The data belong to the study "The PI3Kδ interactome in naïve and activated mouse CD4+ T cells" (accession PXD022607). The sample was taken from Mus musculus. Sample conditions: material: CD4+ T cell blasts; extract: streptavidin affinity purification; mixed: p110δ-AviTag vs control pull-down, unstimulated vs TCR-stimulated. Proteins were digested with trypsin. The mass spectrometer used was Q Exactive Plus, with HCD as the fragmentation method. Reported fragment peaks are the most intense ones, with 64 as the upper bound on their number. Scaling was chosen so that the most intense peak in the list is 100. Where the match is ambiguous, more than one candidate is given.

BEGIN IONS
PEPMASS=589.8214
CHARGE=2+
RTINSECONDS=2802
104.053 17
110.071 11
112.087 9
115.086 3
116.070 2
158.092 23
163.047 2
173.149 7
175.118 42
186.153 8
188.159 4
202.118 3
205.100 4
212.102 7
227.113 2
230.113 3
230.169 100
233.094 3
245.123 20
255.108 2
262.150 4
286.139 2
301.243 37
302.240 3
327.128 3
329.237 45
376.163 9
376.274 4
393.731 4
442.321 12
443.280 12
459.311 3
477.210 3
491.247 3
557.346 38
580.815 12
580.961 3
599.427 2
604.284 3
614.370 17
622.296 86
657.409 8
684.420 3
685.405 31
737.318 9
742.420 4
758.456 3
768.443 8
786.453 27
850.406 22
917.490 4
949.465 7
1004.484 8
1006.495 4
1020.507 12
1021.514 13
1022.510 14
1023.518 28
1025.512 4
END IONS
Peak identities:
y1+ +R 175.118
y2+ +S 262.150
y6+ 622.296
y7+ +D 737.318
y8+ +I 850.406
b1+ +(+229.16)-V 329.237
b2+ +I 442.321
b3+ +D 557.346
b4+ +G 614.370
b5+ +A 685.405
b6+ +T 786.453
b7+ +M 917.490
y1-NH3+ 158.092
y2-NH3+ 245.123
y3-NH3+ 376.163
y4-NH3+ 477.210
y6-H2O+ 604.284
b6-H2O+ 768.443
a1+ 301.243
a5+ 657.409
a6+ 758.456
parent-H2O++ 580.815
internal-TM-CO 205.100
internal-GAT-H2O 212.102
internal-GAT 230.113
internal-TM 233.094
internal-IDG 286.139
imm. M 104.053
imm. R-NH3 112.087
cleaved tag 230.169
Proposed peptide: (+229.16)-VIDGATMSR (0.99)
Share of listed intensity explained: 77%
Source protein: Lipoamide acyltransferase component of branched-chain alpha-keto acid dehydrogenase complex, mitochondrial (Dbt, P53395)
Location: 454-462
Precursor neutral mass: 1177.628 Da
Residues whose order the peaks leave open: none